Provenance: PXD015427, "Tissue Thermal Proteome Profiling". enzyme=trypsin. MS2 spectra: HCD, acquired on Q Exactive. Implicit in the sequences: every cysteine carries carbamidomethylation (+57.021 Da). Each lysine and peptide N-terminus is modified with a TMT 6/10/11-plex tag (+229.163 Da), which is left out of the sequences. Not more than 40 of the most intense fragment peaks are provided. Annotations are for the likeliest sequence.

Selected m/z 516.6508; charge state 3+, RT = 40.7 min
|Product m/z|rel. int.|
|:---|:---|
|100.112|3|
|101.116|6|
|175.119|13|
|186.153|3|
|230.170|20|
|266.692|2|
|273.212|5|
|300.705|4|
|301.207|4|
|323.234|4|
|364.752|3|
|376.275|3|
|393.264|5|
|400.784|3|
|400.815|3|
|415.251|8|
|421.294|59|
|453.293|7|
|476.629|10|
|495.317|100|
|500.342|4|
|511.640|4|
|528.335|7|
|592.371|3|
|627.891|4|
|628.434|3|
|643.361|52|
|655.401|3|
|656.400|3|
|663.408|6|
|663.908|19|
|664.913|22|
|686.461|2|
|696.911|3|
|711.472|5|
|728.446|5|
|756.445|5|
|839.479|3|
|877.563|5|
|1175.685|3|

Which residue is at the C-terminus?
Arginine, written R.

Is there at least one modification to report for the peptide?
Yes. On the peptide: oxidation on M6.

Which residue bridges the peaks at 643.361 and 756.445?
The gap equals 113.084 and corresponds to leucine or isoleucine (L/I), which has a residue mass of 113.084.

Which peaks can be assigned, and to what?
y1 (175.119); y2²⁺ (266.692); y3²⁺ (323.234); y5²⁺ (453.293); b1 (301.207); b2 (415.251); b3 (528.335); b4 (643.361); b5 (756.445); y3-NH3 (628.434); y5-CH4SO²⁺ (421.294); b6-CH4SO (839.479); a1 (273.212); a3 (500.342); a5 (728.446); prec-CH4SO³⁺ (495.317); whole tag (230.170)

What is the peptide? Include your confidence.
* ANLDIM(ox)IKR (99%)

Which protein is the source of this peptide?
Histocompatibility 2, class II antigen E alpha (RT1-Da, Q6MG98), residues 93 to 101; the same sequence is also encoded elsewhere (other genes: 7).